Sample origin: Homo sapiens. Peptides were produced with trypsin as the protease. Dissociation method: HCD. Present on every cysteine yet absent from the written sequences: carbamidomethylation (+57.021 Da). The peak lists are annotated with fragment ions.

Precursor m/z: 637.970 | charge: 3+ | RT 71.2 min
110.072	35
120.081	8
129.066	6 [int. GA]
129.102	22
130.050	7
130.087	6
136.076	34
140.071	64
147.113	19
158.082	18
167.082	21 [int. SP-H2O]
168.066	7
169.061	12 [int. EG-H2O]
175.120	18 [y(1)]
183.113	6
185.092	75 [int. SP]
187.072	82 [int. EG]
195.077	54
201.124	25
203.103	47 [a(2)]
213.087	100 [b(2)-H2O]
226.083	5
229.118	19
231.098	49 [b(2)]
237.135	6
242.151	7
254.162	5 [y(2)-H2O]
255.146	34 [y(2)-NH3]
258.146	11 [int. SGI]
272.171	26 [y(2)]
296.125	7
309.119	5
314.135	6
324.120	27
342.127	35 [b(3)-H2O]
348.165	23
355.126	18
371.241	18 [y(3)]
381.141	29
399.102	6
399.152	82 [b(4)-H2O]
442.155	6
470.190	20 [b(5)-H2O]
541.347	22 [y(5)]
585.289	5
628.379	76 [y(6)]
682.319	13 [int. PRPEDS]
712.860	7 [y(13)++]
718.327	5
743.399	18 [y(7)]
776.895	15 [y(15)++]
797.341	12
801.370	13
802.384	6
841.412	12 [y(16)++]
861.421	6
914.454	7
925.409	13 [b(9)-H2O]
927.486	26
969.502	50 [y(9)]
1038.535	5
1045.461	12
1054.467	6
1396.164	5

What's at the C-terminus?
Arginine [R].

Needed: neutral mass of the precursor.
1910.888 Da, from (m/z − 1.00728) × 3.

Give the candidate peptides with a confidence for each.
ETEGADSPRPEDSGIVPR
Est. probability: 90%
Not ruled out: nothing close

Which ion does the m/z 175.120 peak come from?
The signal at m/z 175.120 corresponds to y(1), namely the last residue (R), charge 1+.

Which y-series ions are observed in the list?
y1, y2, y3, y5, y6, y7, y9, y13, y15 and y16.